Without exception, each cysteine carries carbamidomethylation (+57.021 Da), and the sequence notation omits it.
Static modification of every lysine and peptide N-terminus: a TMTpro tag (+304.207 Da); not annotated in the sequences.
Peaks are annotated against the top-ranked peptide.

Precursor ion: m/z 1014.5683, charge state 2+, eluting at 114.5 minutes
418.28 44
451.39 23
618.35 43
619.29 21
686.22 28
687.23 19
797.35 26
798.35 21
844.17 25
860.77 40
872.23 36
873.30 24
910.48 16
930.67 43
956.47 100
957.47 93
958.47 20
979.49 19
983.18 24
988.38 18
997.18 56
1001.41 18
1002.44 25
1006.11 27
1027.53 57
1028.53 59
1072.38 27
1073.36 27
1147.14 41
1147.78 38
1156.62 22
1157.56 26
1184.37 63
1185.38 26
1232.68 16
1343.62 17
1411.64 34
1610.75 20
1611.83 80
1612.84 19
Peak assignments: 451.39 y1; 797.35 y3; 910.48 y4; 1610.75 y11; 418.28 b1
Best match: LPLSSNAMLCWK
Reliability: strong
Other possibilities: none close
Mass error: +1.3 ppm
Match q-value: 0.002
Protein: Huntingtin interacting protein 1 (Hip1, A0ABK0LGQ7)
Species: Rattus norvegicus
Measured neutral mass: 2027.122 Da
Residues whose order the peaks leave open: P2-M8, C10-W11

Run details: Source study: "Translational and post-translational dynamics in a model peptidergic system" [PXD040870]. Sample species: Rattus norvegicus. The sample: strain: Sprague Dawley; material: supraoptic nucleus (neuronal cell bodies); group: treatments mixed within TMT plex: control and 48 h water deprivation; fraction: 13. Digestion was done with trypsin. The spectra come from Orbitrap Fusion Lumos, and fragmentation was by CID. Low-resolution MS/MS; allow 0.5 m/z on fragment masses.